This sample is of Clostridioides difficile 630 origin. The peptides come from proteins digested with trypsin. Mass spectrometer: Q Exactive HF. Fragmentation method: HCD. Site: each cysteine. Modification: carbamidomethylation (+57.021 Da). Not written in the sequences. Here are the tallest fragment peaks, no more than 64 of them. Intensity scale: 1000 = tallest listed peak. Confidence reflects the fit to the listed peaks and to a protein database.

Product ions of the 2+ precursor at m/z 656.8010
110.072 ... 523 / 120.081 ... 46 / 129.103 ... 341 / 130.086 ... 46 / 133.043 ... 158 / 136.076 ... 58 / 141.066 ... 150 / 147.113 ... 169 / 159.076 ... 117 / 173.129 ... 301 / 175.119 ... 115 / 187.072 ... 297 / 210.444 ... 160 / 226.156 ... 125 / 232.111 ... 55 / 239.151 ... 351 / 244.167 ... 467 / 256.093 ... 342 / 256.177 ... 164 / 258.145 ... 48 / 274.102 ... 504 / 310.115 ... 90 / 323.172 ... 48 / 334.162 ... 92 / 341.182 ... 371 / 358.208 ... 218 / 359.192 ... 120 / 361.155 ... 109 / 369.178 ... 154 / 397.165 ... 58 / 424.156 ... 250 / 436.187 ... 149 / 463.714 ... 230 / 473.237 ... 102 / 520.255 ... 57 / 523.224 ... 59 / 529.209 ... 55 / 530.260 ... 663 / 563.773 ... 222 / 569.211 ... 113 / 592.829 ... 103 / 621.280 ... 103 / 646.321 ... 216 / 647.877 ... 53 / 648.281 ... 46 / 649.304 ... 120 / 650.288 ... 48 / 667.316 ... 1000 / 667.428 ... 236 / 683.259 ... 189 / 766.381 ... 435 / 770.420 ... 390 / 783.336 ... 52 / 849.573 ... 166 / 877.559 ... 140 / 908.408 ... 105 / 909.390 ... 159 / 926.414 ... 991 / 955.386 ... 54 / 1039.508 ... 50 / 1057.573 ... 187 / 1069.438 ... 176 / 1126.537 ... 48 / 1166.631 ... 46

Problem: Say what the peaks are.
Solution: 147.11 y1 | 244.17 y2 | 358.21 y3 | 473.24 y4 | 530.26 y5 | 667.32 y6 | 334.16 y6++ | 766.38 y7 | 926.41 y8 | 463.71 y8++ | 1039.51 y9 | 520.26 y9++ | 1126.54 y10 | 563.77 y10++ | 621.28 y11++ | 187.07 b2 | 274.10 b3 | 783.34 b7 | 955.39 b9 | 1069.44 b10 | 129.10 y1-H2O | 130.09 y1-NH3 | 226.16 y2-H2O | 341.18 y3-NH3 | 649.30 y6-H2O | 650.29 y6-NH3 | 908.41 y8-H2O | 909.39 y8-NH3 | 256.09 b3-H2O | 369.18 b4-H2O | 529.21 b5-H2O | 159.08 a2 | 648.28 precursor-NH3++ | 310.12 int. HGD | 361.16 int. SIC | 397.17 int. CVH | 424.16 int. HGDN | 110.07 imm H | 133.04 imm C(cam)

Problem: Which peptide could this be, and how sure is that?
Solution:
* ADSICVHGDNPK [very high]
Apparently also in the isolation window: VRPSVKPICEK [z=2] - 256.18 b2 | 436.19 y3 | 646.32 y5 | 667.43 b6 | 877.56 b8 | 1057.57 y9 | 1166.63 b10